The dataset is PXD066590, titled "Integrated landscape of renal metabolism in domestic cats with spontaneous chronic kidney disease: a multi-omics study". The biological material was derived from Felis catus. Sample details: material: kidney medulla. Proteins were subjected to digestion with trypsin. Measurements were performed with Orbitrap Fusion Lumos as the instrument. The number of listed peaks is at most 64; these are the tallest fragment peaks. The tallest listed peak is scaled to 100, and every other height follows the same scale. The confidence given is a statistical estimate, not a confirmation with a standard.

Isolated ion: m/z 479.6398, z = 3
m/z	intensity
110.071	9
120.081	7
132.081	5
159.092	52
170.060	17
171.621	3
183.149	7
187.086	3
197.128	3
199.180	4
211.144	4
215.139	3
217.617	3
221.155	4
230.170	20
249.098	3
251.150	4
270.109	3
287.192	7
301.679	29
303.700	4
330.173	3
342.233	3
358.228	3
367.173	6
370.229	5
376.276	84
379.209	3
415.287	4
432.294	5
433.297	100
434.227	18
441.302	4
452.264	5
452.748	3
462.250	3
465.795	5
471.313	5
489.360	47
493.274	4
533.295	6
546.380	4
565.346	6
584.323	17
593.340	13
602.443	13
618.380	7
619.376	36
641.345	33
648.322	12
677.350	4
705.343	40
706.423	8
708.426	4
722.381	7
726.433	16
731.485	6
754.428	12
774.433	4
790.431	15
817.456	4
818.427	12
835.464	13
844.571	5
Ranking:
  LTQHLLELLK[TMT6plex], probability 0.99
Chemical formula: C64[13C]4H118N15[15N]O17
Monoisotopic mass: 1435.8965 Da
Precursor error: +0.7 ppm
Intensity explained: 31%
Taxon: Felis catus
Observed mass: 1435.898 Da
Stretches of unproven order: L1-T2, Q3-L5
Annotated peaks: y1 = 376.276, y2 = 489.360, y3 = 602.443, y4 = 731.485, y5 = 844.571, b2 = 215.139, b5 = 593.340, b6 = 706.423, b7 = 835.464, b2-H2O = 197.128, b4-H2O = 462.250, b7-H2O = 817.456, a5 = 565.346, int(TQH) = 367.173, int(QHL) = 379.209, int(HLLE) = 493.274, imm. H = 110.071, cleaved tag = 230.170